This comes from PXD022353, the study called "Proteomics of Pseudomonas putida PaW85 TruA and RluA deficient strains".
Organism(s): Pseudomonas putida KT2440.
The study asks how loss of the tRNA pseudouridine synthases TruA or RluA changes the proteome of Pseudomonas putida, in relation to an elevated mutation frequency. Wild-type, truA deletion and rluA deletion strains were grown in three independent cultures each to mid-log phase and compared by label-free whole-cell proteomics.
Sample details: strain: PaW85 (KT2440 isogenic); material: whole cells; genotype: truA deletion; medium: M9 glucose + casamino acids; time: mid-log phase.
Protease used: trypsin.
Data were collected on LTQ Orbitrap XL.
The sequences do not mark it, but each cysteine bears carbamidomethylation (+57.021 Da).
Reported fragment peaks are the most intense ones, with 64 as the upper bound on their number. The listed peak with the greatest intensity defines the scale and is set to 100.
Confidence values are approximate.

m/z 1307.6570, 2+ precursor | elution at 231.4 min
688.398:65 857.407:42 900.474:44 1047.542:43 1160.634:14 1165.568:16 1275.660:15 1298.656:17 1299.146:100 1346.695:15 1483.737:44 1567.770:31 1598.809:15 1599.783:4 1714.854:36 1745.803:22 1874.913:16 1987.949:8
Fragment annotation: 1299.146 precursor-NH3++, 688.398 y6, 1483.737 y13, 900.474 y8, 1047.542 y9, 1714.854 b15, 1567.770 b14, 1298.656 precursor-H2O++, 1874.913 y16, 1346.695 y12, 1598.809 y14, 1275.660 y11, 1160.634 y10, 1987.949 y17
Putative IDs: {"TAILNNLEFDHADIFPDLASIER": 0.90}
Modified residues: none | Molecular formula: C117H180N30O38 | Calculated monoisotopic mass: 2613.3075 Da | Share of listed intensity explained: 85% | Bonds covered: 10 of 22 | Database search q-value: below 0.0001 | Protein's organism: Pseudomonas putida